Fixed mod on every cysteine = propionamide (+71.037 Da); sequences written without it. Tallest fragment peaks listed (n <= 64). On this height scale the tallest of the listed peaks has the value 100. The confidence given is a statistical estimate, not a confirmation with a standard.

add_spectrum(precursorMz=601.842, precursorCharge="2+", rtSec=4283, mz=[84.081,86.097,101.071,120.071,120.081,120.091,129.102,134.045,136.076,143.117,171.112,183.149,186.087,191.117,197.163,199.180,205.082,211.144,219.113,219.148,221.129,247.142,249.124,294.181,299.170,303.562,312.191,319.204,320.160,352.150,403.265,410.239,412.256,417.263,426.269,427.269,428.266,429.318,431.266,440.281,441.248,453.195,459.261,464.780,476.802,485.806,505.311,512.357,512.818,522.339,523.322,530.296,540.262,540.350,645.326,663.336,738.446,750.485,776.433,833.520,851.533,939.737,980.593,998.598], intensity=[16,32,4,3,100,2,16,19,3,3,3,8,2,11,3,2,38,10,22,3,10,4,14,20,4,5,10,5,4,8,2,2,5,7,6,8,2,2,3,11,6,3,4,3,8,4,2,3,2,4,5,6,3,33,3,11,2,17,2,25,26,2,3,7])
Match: KQGLLPLTFAD
Match probability: 99%
Modified residues: none; Explained intensity: 84%; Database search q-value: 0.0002; From protein: Aconitate hydratase, mitochondrial (ACO2, P20004); Observed mass: 1201.669 Da
Peak identities: immonium K-NH3 = 84.081; immonium L/I = 86.097; immonium Q = 101.071; immonium F = 120.081; y1 = 134.045; GL-CO internal = 143.117; GL internal = 171.112; LP-CO internal = 183.149; QG internal = 186.087; FA-CO internal = 191.117; y2 = 205.082; LP internal = 211.144; FA internal = 219.113; TF-CO internal = 221.129; TF internal = 249.124; PLT-H2O internal = 294.181; QGL internal = 299.170; PLT internal = 312.191; b6(2+) = 319.204; TFA internal = 320.160; y3 = 352.150; b4-NH3 = 410.239; QGLL internal = 412.256; b8-H2O(2+) = 417.263; b8(2+) = 426.269; b4 = 427.269; y4 = 453.195; PLTF internal = 459.261; a5 = 512.357; b5-H2O = 522.339; b5-NH3 = 523.322; PLTFA internal = 530.296; b5 = 540.350; y6-H2O = 645.326; y6 = 663.336; b7 = 750.485; y7 = 776.433; b8-H2O = 833.520; b8 = 851.533; b9-H2O = 980.593; b9 = 998.598

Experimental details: organism=Bos taurus. The enzyme used for digestion was trypsin. The instrument was Q Exactive HF.